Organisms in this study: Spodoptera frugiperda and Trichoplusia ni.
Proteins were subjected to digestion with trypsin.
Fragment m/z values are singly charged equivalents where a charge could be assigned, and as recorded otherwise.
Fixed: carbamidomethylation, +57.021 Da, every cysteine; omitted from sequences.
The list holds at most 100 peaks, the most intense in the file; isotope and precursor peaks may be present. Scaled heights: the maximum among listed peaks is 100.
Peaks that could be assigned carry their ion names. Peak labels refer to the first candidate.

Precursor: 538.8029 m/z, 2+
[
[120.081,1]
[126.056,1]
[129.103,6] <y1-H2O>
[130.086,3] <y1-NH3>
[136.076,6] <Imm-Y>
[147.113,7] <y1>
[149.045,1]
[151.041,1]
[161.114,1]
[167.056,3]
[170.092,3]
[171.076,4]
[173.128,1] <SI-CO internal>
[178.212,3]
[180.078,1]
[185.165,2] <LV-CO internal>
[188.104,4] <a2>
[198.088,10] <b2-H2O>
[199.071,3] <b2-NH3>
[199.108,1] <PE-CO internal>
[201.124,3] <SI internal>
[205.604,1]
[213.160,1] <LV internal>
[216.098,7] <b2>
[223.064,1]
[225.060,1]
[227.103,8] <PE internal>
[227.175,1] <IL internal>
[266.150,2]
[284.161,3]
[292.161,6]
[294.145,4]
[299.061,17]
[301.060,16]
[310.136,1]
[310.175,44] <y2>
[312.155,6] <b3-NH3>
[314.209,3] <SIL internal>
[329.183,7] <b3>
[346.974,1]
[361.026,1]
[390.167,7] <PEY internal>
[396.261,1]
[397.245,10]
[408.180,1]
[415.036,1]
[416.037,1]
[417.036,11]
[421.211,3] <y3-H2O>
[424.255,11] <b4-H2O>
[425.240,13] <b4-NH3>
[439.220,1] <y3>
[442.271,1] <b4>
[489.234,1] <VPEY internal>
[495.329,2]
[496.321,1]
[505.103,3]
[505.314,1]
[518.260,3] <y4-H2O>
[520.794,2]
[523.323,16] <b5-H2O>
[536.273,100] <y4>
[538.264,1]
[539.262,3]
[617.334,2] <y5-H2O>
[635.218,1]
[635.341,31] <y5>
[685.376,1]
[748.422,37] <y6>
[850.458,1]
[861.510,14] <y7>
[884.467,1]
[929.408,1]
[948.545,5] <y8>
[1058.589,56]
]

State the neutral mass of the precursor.
1075.591 Da, i.e. (m/z − 1.00728) × 2.

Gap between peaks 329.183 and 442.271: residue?
Measured gap 113.088 versus residue mass 113.084: a match to leucine or isoleucine (L/I).

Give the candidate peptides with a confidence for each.
- QSILVPEYK | 0.99

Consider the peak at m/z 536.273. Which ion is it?
Identity of m/z 536.273: y4 - the last 4 residues (PEYK), charge 1+.

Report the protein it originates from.
Uncharacterized protein LOC113508942 isoform X1 (LOC113508942, A0A7E5X5Q3, Trichoplusia ni), residues 970 to 978.

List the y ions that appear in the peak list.
y1, y2, y3, y4, y5, y6, y7 and y8.

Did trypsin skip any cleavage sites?
None present.